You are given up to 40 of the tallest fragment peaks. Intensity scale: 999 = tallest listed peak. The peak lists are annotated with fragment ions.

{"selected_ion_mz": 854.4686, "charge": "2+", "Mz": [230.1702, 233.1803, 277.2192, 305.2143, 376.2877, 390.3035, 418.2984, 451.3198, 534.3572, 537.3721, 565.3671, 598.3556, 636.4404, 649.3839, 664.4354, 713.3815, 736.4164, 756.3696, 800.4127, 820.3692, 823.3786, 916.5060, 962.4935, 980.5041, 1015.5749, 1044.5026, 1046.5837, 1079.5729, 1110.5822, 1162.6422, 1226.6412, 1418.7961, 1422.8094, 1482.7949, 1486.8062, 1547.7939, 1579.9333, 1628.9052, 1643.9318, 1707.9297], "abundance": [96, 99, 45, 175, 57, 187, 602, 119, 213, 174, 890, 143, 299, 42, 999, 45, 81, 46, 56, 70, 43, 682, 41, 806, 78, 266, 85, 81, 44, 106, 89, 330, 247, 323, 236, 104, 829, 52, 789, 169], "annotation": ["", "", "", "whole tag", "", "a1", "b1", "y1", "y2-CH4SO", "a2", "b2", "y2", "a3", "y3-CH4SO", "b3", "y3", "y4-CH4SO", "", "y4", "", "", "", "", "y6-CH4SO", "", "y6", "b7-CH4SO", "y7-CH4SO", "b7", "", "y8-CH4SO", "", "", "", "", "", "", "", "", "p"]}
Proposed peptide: (tmtpro)-LFVPM(ox)SDM(ox)K(tmtpro)
Conf.: secure, 99%
PTMs: a TMTpro tag on the N-terminus, oxidation on M5, oxidation on M8 and a TMTpro tag on K9
Chemical formula: C64[13C]14H128N12[15N]4O21S2
Theoretical neutral mass: 1706.9232 Da
Error: -0.4 ppm
Matched intensity: 57%
From protein: Titin (TTN, A0A9F5I8Y1)
Position in protein: 31287-31295
Order not shown by the fragments: P4-M5

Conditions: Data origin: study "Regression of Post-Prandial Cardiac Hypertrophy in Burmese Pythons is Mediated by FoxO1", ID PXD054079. Sample origin: Python bivittatus. Sample details: material: heart ventricle tissue; mixed: pooled feeding timepoints (TMT multiplex). Digestion was done with trypsin. What were the spectra measured on? Q Exactive HF-X. The software merged each recognised isotope cluster into one peak at charge 1.